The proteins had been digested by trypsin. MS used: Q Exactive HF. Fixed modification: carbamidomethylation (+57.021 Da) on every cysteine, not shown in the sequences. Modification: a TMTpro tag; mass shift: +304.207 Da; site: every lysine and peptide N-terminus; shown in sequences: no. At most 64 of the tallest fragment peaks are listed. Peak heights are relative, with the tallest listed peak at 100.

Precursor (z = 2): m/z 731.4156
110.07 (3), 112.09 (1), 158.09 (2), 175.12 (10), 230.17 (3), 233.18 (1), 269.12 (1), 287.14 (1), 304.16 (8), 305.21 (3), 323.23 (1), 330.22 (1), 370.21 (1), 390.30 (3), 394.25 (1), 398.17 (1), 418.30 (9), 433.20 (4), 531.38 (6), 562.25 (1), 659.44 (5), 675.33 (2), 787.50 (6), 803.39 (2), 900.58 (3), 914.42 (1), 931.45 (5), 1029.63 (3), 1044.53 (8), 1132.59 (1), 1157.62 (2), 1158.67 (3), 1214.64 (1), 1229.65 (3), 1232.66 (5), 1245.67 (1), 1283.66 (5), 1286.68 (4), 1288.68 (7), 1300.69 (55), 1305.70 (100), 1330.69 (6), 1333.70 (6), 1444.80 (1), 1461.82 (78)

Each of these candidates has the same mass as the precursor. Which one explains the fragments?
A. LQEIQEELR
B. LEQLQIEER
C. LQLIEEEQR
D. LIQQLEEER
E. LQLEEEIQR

Option: D; peptide: LIQQLEEER. How many b and y ions does each candidate match? 3 for A, 7 for B, 5 for C, 15 for D and 5 for E.

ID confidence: 0.99
Annotated peaks: immonium R-NH3 at 112.09 | y1-NH3 at 158.09 | y1 at 175.12 | y2-NH3 at 287.14 | y2 at 304.16 | whole tag at 305.21 | internal IQQ at 370.21 | a1 at 390.30 | b1 at 418.30 | y3 at 433.20 | b2 at 531.38 | y4 at 562.25 | b3 at 659.44 | y5 at 675.33 | b4 at 787.50 | y6 at 803.39 | b5 at 900.58 | y7-NH3 at 914.42 | y7 at 931.45 | b6 at 1029.63 | y8 at 1044.53 | b7 at 1158.67 | p at 1461.82